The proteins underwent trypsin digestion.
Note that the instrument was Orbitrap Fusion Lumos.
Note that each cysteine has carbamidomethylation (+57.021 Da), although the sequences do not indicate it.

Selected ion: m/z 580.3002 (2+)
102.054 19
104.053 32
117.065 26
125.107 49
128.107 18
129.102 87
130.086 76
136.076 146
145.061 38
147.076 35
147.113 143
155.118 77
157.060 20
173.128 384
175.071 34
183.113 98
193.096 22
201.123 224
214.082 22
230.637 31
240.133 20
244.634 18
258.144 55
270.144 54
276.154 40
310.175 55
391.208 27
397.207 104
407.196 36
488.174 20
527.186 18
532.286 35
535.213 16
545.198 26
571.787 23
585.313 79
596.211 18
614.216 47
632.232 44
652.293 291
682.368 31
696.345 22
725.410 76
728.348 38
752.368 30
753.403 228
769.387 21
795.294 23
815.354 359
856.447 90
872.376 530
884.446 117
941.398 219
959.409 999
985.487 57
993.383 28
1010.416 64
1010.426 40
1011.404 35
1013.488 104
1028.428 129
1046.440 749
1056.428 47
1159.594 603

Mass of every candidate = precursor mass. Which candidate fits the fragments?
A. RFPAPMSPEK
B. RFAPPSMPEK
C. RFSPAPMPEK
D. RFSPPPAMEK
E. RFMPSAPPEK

Answer: D, RFSPPPAMEK. Counting the matched b and y ions gives 4 for A, 4 for B, 6 for C, 10 for D and 4 for E.

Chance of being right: 99%
Assigned peaks: E immonium = 102.054, M immonium = 104.053, y1-H2O = 129.102, y1-NH3 = 130.086, y1 = 147.113, y2-H2O = 258.144, y2 = 276.154, b3 = 391.208, y3 = 407.196, precursor-NH3 2+ = 571.787, b5 = 585.313, b6 = 682.368, a7 = 725.410, y7-NH3 = 752.368, b7 = 753.403, y7 = 769.387, a8 = 856.447, b8 = 884.446, y9-H2O = 985.487, b9 = 1013.488, precursor = 1159.594